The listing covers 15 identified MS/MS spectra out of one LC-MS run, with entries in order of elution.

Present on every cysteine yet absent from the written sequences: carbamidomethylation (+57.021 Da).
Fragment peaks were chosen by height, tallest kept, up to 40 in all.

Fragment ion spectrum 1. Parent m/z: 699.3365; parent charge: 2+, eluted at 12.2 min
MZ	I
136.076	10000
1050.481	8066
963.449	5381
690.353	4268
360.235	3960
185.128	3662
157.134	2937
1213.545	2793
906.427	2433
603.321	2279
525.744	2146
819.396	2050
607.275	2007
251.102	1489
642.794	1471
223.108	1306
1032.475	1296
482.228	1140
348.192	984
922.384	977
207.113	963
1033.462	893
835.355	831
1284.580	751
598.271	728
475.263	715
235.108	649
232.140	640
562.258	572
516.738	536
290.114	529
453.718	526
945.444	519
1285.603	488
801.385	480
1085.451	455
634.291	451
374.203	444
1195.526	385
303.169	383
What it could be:
#1 LAYSGSESGADGRK (0.99)
Calculated mass: 1396.6583 Da
Precursor error: +0.1 ppm
Bonds covered: 10 of 13
Neutral mass: 1396.658 Da
Peaks accounted for: 360.235: y3; 475.263: y4; 603.321: y6; 690.353: y7; 819.396: y8; 906.427: y9; 453.718: y9²⁺; 963.449: y10; 482.228: y10²⁺; 1050.481: y11; 525.744: y11²⁺; 1213.545: y12; 607.275: y12²⁺; 1284.580: y13; 642.794: y13²⁺; 185.128: b2; 348.192: b3; 801.385: y8-H2O; 945.444: y10-H2O; 1032.475: y11-H2O; 1033.462: y11-NH3; 516.738: y11-H2O²⁺; 1195.526: y12-H2O; 598.271: y12-H2O²⁺; 157.134: a2; 207.113: int(AY-CO); 223.108: int(YS-CO); 235.108: int(AY); 251.102: int(YS); 136.076: immonium Y

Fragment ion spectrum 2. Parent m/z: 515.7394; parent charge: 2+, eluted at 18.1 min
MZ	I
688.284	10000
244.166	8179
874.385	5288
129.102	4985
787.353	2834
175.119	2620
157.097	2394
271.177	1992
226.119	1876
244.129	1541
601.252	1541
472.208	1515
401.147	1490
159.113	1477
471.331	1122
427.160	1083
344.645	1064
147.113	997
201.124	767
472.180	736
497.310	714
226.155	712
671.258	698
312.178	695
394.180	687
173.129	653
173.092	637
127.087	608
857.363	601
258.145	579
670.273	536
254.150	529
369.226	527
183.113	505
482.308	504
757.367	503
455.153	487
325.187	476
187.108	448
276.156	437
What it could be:
#1 (carb)-LSVSECHR (0.99)
Calculated mass: 1029.4662 Da
Precursor error: -1.9 ppm
Bonds covered: 7 of 7
Neutral mass: 1029.464 Da
Peaks accounted for: 175.119: y1; 312.178: y2; 472.208: y3; 601.252: y4; 688.284: y5; 344.645: y5²⁺; 787.353: y6; 394.180: y6²⁺; 874.385: y7; 157.097: b1; 244.129: b2; 670.273: y5-H2O; 671.258: y5-NH3; 857.363: y7-NH3; 226.119: b2-H2O; 325.187: b3-H2O; 129.102: a1; 159.113: int(SV-CO); 187.108: int(SV)

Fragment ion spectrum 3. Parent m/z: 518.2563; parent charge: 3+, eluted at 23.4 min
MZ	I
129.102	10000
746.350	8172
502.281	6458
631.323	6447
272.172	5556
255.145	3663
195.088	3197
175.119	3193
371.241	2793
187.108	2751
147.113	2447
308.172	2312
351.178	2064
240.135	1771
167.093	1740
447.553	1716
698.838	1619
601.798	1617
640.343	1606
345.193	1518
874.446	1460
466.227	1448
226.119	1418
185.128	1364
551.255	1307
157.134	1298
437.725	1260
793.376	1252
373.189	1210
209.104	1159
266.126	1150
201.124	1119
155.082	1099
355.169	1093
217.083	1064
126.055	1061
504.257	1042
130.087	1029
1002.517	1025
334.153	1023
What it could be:
#1 (carb)-LGHAEQKDEMVPR (0.99)
Calculated mass: 1551.7464 Da
Precursor error: +0.4 ppm
Bonds covered: 10 of 12
Neutral mass: 1551.747 Da
Peaks accounted for: 175.119: y1; 272.172: y2; 371.241: y3; 502.281: y4; 631.323: y5; 746.350: y6; 874.446: y7; 437.725: y7²⁺; 601.798: y10²⁺; 698.838: y12²⁺; 466.227: y12³⁺; 351.178: b3; 551.255: b5; 255.145: y2-NH3; 129.102: a1; 167.093: int(GH-CO); 195.088: int(GH); 209.104: int(HA); 266.126: int(GHA)

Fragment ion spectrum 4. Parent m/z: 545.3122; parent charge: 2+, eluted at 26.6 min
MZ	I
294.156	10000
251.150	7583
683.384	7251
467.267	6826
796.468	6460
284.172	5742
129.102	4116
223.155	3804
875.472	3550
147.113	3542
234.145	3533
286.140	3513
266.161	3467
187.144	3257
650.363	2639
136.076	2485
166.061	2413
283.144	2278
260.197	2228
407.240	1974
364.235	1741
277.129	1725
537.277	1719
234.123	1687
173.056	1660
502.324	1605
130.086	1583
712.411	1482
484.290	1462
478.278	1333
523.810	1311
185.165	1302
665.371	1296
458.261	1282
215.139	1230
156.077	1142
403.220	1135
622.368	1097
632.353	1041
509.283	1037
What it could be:
#1 (carb)-IHLAQSLHK (0.99)
Calculated mass: 1088.6091 Da
Precursor error: +0.7 ppm
Bonds covered: 7 of 8
Neutral mass: 1088.610 Da
Peaks accounted for: 147.113: y1; 284.172: y2; 484.290: y4; 683.384: y6; 796.468: y7; 467.267: y8²⁺; 294.156: b2; 407.240: b3; 478.278: b4; 130.086: y1-NH3; 665.371: y6-H2O; 458.261: y8-H2O²⁺; 129.102: a1; 266.161: a2; 223.155: int(HL-CO); 251.150: int(HL)

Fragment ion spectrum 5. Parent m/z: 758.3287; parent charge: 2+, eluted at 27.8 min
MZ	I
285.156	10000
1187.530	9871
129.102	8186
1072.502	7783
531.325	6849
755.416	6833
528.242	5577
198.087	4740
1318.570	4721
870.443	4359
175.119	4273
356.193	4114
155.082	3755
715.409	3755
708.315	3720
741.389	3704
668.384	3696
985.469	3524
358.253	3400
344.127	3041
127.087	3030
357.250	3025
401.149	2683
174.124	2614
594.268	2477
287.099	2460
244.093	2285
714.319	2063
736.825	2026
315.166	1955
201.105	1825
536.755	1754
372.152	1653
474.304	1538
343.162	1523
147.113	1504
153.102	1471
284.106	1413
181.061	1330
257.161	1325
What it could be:
#1 (carb)-GPMDSDDSHGSVLR (0.99)
Calculated mass: 1514.6420 Da
Precursor error: +0.6 ppm
Bonds covered: 11 of 13
Neutral mass: 1514.643 Da
Peaks accounted for: 175.119: y1; 474.304: y4; 531.325: y5; 668.384: y6; 755.416: y7; 870.443: y8; 985.469: y9; 1072.502: y10; 536.755: y10²⁺; 1187.530: y11; 594.268: y11²⁺; 1318.570: y12; 708.315: y13²⁺; 198.087: b2; 528.242: y10-NH3²⁺; 344.127: int(PMD)

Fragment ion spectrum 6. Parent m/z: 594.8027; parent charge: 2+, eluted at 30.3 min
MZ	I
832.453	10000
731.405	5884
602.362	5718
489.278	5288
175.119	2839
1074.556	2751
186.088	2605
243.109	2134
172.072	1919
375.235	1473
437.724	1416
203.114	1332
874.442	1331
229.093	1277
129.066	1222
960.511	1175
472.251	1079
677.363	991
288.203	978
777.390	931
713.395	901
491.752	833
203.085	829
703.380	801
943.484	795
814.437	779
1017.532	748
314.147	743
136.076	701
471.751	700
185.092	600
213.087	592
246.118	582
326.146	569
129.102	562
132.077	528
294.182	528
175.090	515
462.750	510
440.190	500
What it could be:
#1 (carb)-AGGQTEINSLR (0.99)
Calculated mass: 1187.5895 Da
Precursor error: +1.2 ppm
Bonds covered: 10 of 10
Neutral mass: 1187.591 Da
Peaks accounted for: 175.119: y1; 288.203: y2; 375.235: y3; 489.278: y4; 602.362: y5; 731.405: y6; 832.453: y7; 960.511: y8; 1017.532: y9; 1074.556: y10; 172.072: b2; 229.093: b3; 472.251: y4-NH3; 713.395: y6-H2O; 814.437: y7-H2O; 943.484: y8-NH3; 471.751: y8-H2O²⁺; 440.190: b5-H2O; 186.088: int(GQ); 243.109: int(GGQ)

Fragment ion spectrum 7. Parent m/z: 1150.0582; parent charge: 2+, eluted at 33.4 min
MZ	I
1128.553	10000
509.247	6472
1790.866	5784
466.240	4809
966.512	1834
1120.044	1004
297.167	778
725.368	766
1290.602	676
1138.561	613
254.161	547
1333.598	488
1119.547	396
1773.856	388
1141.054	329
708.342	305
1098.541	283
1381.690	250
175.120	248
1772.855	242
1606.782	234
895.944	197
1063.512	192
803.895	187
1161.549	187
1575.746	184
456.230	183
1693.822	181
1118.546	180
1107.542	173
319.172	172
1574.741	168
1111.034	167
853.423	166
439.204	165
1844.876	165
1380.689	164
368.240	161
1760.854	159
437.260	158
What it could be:
#1 (carb)-PRPDPSPEIEGDLQPATHGSR (0.99)
Calculated mass: 2298.0989 Da
Precursor error: +1.3 ppm
Bonds covered: 12 of 20
Neutral mass: 2298.102 Da
Peaks accounted for: 175.120: y1; 319.172: y3; 456.230: y4; 725.368: y7; 853.423: y8; 966.512: y9; 1138.561: y11; 1380.689: y13; 1606.782: y15; 803.895: y15²⁺; 1693.822: y16; 1790.866: y17; 895.944: y17²⁺; 297.167: b2; 509.247: b4; 1161.549: b10; 1333.598: b12; 1574.741: b14; 439.204: y4-NH3; 708.342: y7-NH3; 1772.855: y17-H2O; 1773.856: y17-NH3; 1141.054: precursor-H2O²⁺; 254.161: int(RP); 466.240: int(RPDP); 1381.690: y13+i; 1575.746: b14+i

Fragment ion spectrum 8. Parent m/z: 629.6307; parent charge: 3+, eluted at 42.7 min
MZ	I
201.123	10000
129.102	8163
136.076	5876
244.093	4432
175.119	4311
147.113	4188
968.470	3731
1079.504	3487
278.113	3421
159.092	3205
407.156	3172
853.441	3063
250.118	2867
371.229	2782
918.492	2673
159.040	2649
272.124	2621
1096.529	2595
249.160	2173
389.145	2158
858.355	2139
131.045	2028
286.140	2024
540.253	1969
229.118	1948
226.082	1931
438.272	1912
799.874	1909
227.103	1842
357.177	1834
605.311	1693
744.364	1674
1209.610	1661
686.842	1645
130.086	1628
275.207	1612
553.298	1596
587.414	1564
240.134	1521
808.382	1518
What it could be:
#1 (carb)-DIENYIQDGKDDYKK (0.99)
Calculated mass: 1885.8694 Da
Precursor error: +0.5 ppm
Bonds covered: 11 of 14
Neutral mass: 1885.870 Da
Peaks accounted for: 147.113: y1; 275.207: y2; 438.272: y3; 553.298: y4; 853.441: y7; 968.470: y8; 1096.529: y9; 1209.610: y10; 605.311: y10²⁺; 686.842: y11²⁺; 808.382: y13²⁺; 159.040: b1; 272.124: b2; 129.102: y1-H2O; 130.086: y1-NH3; 1079.504: y9-NH3; 540.253: y9-NH3²⁺; 799.874: y13-NH3²⁺; 131.045: a1; 226.082: int(EN-H2O); 244.093: int(EN); 250.118: int(NY-CO); 278.113: int(NY); 357.177: int(IEN); 389.145: int(ENY-H2O); 407.156: int(ENY); 136.076: immonium Y

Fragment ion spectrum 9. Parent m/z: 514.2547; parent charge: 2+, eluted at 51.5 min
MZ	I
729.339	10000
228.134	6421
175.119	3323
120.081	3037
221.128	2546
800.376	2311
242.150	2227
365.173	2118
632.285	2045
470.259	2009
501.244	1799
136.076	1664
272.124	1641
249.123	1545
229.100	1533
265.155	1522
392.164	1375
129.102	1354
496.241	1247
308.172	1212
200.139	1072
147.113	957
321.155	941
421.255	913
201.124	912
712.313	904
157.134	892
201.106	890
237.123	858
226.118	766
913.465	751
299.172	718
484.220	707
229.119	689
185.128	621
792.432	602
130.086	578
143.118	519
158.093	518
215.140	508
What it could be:
#1 (carb)-ALAPMYYR (0.99)
Calculated mass: 1026.4957 Da
Precursor error: -0.8 ppm
Bonds covered: 6 of 7
Neutral mass: 1026.495 Da
Peaks accounted for: 175.119: y1; 501.244: y3; 632.285: y4; 729.339: y5; 365.173: y5²⁺; 800.376: y6; 913.465: y7; 228.134: b2; 299.172: b3; 158.093: y1-NH3; 321.155: y2-NH3; 484.220: y3-NH3; 712.313: y5-NH3; 200.139: a2; 157.134: int(LA-CO); 185.128: int(LA); 201.106: int(PM-CO); 229.100: int(PM); 392.164: int(PMY); 136.076: immonium Y

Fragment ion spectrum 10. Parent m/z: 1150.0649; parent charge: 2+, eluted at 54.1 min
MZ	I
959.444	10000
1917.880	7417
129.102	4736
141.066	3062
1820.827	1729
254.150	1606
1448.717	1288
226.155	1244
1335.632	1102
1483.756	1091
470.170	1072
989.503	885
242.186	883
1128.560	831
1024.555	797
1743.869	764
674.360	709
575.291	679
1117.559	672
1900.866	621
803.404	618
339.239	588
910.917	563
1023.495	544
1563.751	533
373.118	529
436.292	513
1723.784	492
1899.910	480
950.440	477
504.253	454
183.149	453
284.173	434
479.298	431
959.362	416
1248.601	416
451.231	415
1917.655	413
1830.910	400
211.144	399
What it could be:
#1 (carb)-PLKPPCDLSMQSVEVAGSGGAR (0.99)
Calculated mass: 2298.1097 Da
Precursor error: +2.4 ppm
Bonds covered: 15 of 21
Neutral mass: 2298.115 Da
Peaks accounted for: 504.253: y6; 575.291: y7; 674.360: y8; 803.404: y9; 989.503: y11; 1117.559: y12; 1248.601: y13; 1335.632: y14; 1448.717: y15; 1563.751: y16; 1723.784: y17; 1820.827: y18; 910.917: y18²⁺; 1917.880: y19; 959.444: y19²⁺; 1023.495: y20²⁺; 141.066: b1; 254.150: b2; 479.298: b4; 1900.866: y19-NH3; 950.440: y19-H2O²⁺; 226.155: a2; 242.186: int(LK); 339.239: int(LKP); 373.118: int(PCD); 436.292: int(LKPP); 470.170: int(PPCD)

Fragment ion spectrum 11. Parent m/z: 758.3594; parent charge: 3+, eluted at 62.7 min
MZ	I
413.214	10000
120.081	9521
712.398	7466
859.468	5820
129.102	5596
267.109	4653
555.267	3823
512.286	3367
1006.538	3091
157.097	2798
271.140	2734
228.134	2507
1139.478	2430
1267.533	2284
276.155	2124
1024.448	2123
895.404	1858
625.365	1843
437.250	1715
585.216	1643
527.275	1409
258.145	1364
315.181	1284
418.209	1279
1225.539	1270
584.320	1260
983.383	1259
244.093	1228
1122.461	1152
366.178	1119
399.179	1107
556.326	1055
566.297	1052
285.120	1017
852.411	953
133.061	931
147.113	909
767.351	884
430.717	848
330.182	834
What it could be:
#1 (carb)-LNFHPDQEDQFFSLVHEK (0.99)
Calculated mass: 2272.0549 Da
Precursor error: +0.6 ppm
Bonds covered: 16 of 17
Neutral mass: 2272.056 Da
Peaks accounted for: 147.113: y1; 276.155: y2; 413.214: y3; 512.286: y4; 625.365: y5; 712.398: y6; 859.468: y7; 1006.538: y8; 157.097: b1; 271.140: b2; 418.209: b3; 555.267: b4; 767.351: b6; 895.404: b7; 1024.448: b8; 1139.478: b9; 1267.533: b10; 258.145: y2-H2O; 129.102: a1; 527.275: a4; 244.093: int(DQ); 267.109: int(HE); 366.178: int(VHE); 399.179: int(NFH); 437.250: int(SLVH); 585.216: int(PDQED); 120.081: immonium F

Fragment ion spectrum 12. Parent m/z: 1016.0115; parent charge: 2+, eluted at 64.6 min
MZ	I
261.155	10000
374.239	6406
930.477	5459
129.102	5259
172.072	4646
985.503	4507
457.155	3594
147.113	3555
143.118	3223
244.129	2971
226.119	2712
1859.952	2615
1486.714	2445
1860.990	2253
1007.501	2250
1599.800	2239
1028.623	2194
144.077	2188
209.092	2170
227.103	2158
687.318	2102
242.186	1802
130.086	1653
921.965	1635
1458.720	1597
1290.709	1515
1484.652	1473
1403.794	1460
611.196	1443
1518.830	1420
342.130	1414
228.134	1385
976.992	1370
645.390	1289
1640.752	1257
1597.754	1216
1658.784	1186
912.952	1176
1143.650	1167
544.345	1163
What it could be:
#1 (carb)-QPEDDLFDRLNTGILNK (0.99)
Calculated mass: 2030.0069 Da
Precursor error: +0.8 ppm
Bonds covered: 11 of 16
Neutral mass: 2030.008 Da
Peaks accounted for: 147.113: y1; 261.155: y2; 374.239: y3; 544.345: y5; 645.390: y6; 1028.623: y9; 1143.650: y10; 1290.709: y11; 1403.794: y12; 1518.830: y13; 1859.952: y16; 930.477: y16²⁺; 172.072: b1; 129.102: y1-H2O; 130.086: y1-NH3; 244.129: y2-NH3; 921.965: y16-NH3²⁺; 611.196: b5-NH3; 1640.752: b14-NH3; 144.077: a1; 1007.501: precursor-NH3²⁺; 209.092: int(PE-H2O); 227.103: int(PE); 228.134: int(LN); 342.130: int(PED); 457.155: int(PEDD)

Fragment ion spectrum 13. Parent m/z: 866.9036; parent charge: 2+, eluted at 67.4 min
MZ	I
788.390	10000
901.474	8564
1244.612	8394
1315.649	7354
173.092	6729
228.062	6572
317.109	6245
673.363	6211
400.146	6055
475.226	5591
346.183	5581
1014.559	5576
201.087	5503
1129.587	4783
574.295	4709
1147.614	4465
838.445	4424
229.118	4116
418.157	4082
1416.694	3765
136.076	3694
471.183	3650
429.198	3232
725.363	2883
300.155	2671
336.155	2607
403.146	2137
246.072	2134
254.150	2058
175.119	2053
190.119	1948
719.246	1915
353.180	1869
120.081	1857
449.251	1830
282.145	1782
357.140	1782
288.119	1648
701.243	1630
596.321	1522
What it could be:
#1 (carb)-SDATADDLIDVVEGNR (0.99)
Calculated mass: 1731.7911 Da
Precursor error: +0.9 ppm
Bonds covered: 13 of 15
Neutral mass: 1731.793 Da
Peaks accounted for: 175.119: y1; 346.183: y3; 475.226: y4; 574.295: y5; 673.363: y6; 788.390: y7; 901.474: y8; 1014.559: y9; 1129.587: y10; 1244.612: y11; 1315.649: y12; 1416.694: y13; 246.072: b2; 317.109: b3; 418.157: b4; 719.246: b7; 228.062: b2-H2O; 400.146: b4-H2O; 471.183: b5-H2O; 701.243: b7-H2O; 173.092: int(AT); 229.118: int(DL); 288.119: int(DAT); 403.146: int(TADD)

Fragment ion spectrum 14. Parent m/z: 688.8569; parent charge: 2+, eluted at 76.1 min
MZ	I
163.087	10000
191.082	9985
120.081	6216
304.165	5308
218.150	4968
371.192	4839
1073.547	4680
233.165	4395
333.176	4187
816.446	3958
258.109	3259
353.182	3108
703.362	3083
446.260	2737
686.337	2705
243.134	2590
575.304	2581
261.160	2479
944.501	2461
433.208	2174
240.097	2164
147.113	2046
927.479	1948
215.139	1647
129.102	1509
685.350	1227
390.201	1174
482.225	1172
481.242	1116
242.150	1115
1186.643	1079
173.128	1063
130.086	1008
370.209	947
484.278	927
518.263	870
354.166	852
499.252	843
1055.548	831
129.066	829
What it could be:
#1 (carb)-FLEQLQELDAK (0.99)
Calculated mass: 1375.6983 Da
Precursor error: +0.7 ppm
Bonds covered: 10 of 10
Neutral mass: 1375.699 Da
Peaks accounted for: 147.113: y1; 218.150: y2; 333.176: y3; 446.260: y4; 575.304: y5; 703.362: y6; 816.446: y7; 944.501: y8; 1073.547: y9; 191.082: b1; 304.165: b2; 433.208: b3; 129.102: y1-H2O; 130.086: y1-NH3; 685.350: y6-H2O; 686.337: y6-NH3; 927.479: y8-NH3; 163.087: a1; 215.139: int(LE-CO); 240.097: int(EQ-H2O); 242.150: int(QL); 243.134: int(LE); 258.109: int(EQ); 353.182: int(LEQ-H2O); 370.209: int(QLQ); 371.192: int(LEQ); 484.278: int(LEQL); 499.252: int(EQLQ); 120.081: immonium F

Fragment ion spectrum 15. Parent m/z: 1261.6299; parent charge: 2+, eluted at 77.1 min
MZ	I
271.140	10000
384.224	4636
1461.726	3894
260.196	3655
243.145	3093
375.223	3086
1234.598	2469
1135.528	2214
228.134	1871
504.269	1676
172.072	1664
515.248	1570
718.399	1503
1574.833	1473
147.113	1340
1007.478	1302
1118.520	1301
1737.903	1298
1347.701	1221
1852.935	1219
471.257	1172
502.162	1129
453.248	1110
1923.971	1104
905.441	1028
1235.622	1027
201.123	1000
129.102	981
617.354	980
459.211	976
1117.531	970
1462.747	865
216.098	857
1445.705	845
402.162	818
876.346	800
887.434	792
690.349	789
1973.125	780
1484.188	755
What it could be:
#1 (carb)-AGVLSQADYLNLVQCETLEDLK (0.99)
Calculated mass: 2521.2370 Da
Precursor error: +3.3 ppm
Bonds covered: 19 of 21
Neutral mass: 2521.245 Da
Peaks accounted for: 147.113: y1; 260.196: y2; 375.223: y3; 504.269: y4; 617.354: y5; 718.399: y6; 1007.478: y8; 1135.528: y9; 1234.598: y10; 1347.701: y11; 1461.726: y12; 1574.833: y13; 1737.903: y14; 1852.935: y15; 1923.971: y16; 172.072: b2; 271.140: b3; 384.224: b4; 471.257: b5; 129.102: y1-H2O; 1117.531: y9-H2O; 1118.520: y9-NH3; 453.248: b5-H2O; 243.145: a3; 201.123: int(LS); 216.098: int(SQ); 228.134: int(LN); 402.162: int(SQAD); 459.211: int(TLED)

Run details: The sample is from Homo sapiens. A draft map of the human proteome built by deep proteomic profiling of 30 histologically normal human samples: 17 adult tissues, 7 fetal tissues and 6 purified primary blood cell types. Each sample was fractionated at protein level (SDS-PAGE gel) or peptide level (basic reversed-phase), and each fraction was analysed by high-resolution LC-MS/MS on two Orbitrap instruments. Sample conditions: clinical group: histologically normal; time: adult; material: monocytes; extract: basic reversed-phase peptide fractionation; method: basic reversed-phase fractionation, LTQ Orbitrap Elite; fraction: 15. Digestion protease: trypsin. Spectra were acquired by HCD fragmentation.